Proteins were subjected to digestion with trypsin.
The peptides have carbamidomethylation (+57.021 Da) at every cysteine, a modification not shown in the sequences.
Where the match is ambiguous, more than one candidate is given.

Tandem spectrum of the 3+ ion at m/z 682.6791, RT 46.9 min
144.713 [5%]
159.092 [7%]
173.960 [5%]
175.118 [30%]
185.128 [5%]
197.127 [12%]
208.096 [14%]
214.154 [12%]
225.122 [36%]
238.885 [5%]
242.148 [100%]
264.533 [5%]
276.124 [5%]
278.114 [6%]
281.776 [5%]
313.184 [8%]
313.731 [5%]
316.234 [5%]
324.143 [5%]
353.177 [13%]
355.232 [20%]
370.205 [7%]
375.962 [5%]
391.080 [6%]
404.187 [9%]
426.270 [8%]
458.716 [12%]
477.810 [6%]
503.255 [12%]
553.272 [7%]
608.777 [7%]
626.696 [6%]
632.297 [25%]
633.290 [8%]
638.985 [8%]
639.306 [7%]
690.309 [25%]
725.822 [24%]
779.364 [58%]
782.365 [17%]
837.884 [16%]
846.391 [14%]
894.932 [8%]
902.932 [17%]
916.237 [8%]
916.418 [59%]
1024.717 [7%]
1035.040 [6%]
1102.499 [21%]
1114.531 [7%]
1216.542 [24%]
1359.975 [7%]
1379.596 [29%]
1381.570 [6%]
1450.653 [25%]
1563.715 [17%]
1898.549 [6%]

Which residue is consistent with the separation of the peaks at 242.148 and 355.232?
Peak-to-peak difference 113.084; matches leucine or isoleucine (L/I), residue mass 113.084.

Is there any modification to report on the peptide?
No, nothing to report.

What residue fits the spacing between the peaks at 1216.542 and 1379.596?
The two peaks differ by 163.054; this matches tyrosine (Y), residue mass 163.063.

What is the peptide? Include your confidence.
1) LQLQLAYNWHFEVNDR [99%]

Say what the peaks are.
159.092 is immonium W, 175.118 is y1, 185.128 is internal LA, 214.154 is a2, 225.122 is b2-NH3, 242.148 is b2, 278.114 is internal YN, 313.184 is internal QLA, 324.143 is internal WH, 355.232 is b3, 370.205 is internal QLQ, 404.187 is y3, 426.270 is internal LQLA, 458.716 is y7²⁺, 503.255 is y4, 608.777 is y9²⁺, 632.297 is y5, 690.309 is y10²⁺, 725.822 is y11²⁺, 779.364 is y6, 782.365 is y12²⁺, 837.884 is y13-NH3²⁺, 846.391 is y13²⁺, 902.932 is y14²⁺, 916.418 is y7, 1102.499 is y8, 1216.542 is y9, 1379.596 is y10, 1450.653 is y11, 1563.715 is y12

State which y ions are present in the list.
y1, y3, y4, y5, y6, y7, y8, y9, y10, y11, y12, y13 and y14.

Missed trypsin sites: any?
The peptide contains none.

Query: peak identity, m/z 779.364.
m/z 779.364 represents y6, namely the last 6 residues (FEVNDR), charge 1+.

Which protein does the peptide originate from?
Major vault protein (MVP, Q14764), residues 537 to 552.